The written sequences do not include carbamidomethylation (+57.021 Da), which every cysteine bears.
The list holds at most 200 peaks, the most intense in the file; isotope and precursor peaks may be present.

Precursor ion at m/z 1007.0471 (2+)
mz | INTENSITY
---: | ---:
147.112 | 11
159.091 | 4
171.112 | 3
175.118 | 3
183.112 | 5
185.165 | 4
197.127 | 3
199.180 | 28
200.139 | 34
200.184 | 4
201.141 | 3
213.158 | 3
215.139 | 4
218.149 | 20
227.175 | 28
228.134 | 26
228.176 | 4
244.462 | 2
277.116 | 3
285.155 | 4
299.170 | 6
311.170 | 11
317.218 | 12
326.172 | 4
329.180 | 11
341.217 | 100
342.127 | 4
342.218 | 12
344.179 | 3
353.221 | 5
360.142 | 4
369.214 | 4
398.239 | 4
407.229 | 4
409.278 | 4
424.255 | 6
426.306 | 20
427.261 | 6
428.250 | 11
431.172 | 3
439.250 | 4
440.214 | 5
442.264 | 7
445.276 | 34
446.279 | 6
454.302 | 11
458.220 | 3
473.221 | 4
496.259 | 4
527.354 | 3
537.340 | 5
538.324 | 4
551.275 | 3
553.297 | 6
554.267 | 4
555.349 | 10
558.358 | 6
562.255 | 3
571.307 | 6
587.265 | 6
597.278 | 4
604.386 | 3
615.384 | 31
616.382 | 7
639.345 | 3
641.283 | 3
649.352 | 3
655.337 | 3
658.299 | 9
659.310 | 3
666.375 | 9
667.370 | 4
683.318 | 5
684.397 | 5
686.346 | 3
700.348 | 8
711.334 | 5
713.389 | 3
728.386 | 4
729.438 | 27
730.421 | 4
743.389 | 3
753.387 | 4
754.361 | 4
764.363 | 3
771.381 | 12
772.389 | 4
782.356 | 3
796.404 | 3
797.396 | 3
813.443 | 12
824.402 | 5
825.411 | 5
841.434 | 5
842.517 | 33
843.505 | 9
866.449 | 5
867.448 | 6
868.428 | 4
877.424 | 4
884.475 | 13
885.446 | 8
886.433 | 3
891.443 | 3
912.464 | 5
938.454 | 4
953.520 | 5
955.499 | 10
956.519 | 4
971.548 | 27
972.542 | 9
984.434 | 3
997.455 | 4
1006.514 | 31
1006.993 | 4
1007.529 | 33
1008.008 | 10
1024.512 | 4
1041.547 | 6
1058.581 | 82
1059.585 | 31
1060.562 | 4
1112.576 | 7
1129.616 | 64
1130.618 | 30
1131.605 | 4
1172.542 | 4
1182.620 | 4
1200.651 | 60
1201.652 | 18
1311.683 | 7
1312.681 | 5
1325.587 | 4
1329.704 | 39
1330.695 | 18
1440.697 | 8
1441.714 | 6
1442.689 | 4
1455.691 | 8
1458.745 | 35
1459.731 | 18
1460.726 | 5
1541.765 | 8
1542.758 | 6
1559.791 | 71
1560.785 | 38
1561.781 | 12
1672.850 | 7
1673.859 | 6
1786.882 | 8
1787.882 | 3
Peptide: LINITEEAASELNGIQVAK [firm, 99%]
Chemical formula: C87H149N23O31
Calculated mass: 2012.0790 Da
Error: +0.3 ppm
Organism: Bacillus atrophaeus
Precursor neutral mass: 2012.080 Da
Annotation:
| m/z | ion |
|---|---|
| 147.112 | y1 |
| 171.112 | GI internal |
| 197.127 | IT-H2O internal |
| 199.180 | a2 |
| 200.139 | y2-H2O |
| 200.184 | a2 13C |
| 201.141 | y2-H2O 13C |
| 215.139 | IT internal |
| 218.149 | y2 |
| 227.175 | b2 |
| 228.134 | IN internal |
| 228.176 | b2 13C |
| 285.155 | LNG internal |
| 299.170 | GIQ internal |
| 311.170 | NIT-H2O internal |
| 317.218 | y3 |
| 326.172 | ITE-H2O internal |
| 329.180 | NIT internal |
| 341.217 | b3 |
| 342.127 | TEE-H2O internal |
| 342.218 | b3 13C |
| 344.179 | ITE internal |
| 360.142 | TEE internal |
| 398.239 | LNGI internal |
| 426.306 | a4 |
| 428.250 | y4-NH3 |
| 442.264 | INIT internal |
| 445.276 | y4 |
| 446.279 | y4 13C |
| 454.302 | b4 |
| 458.220 | NITE internal |
| 473.221 | ITEE internal |
| 527.354 | a5 |
| 537.340 | b5-H2O |
| 538.324 | b5-NH3 |
| 555.349 | b5 |
| 558.358 | y5 |
| 615.384 | y6 |
| 616.382 | y6 13C |
| 666.375 | b6-H2O |
| 667.370 | b6-NH3 |
| 684.397 | b6 |
| 771.381 | y15-H2O^2 |
| 796.404 | b7-NH3 |
| 813.443 | b7 |
| 842.517 | y8 |
| 866.449 | b8-H2O |
| 867.448 | b8-NH3 |
| 884.475 | b8 |
| 885.446 | y17-NH3^2 |
| 955.499 | b9 |
| 971.548 | y9 |
| 1024.512 | b10-H2O |
| 1041.547 | y10-NH3 |
| 1058.581 | y10 |
| 1059.585 | y10 13C |
| 1112.576 | y11-NH3 |
| 1129.616 | y11 |
| 1130.618 | y11 13C |
| 1200.651 | y12 |
| 1201.652 | y12 13C |
| 1311.683 | y13-H2O |
| 1312.681 | y13-H2O 13C |
| 1329.704 | y13 |
| 1458.745 | y14 |
| 1541.765 | y15-H2O |
| 1542.758 | y15-H2O 13C |
| 1559.791 | y15 |
| 1560.785 | y15 13C |
| 1561.781 | y15 13C2 |
| 1672.850 | y16 |
| 1673.859 | y16 13C |

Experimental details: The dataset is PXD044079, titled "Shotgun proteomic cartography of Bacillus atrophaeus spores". Species: Bacillus atrophaeus ATCC 9372. Sample conditions: strain: ATCC 9372; material: spores; extract: SDS-PAGE single band, trypsin digest. Cleaved with trypsin. Spectrometer: Q Exactive HF.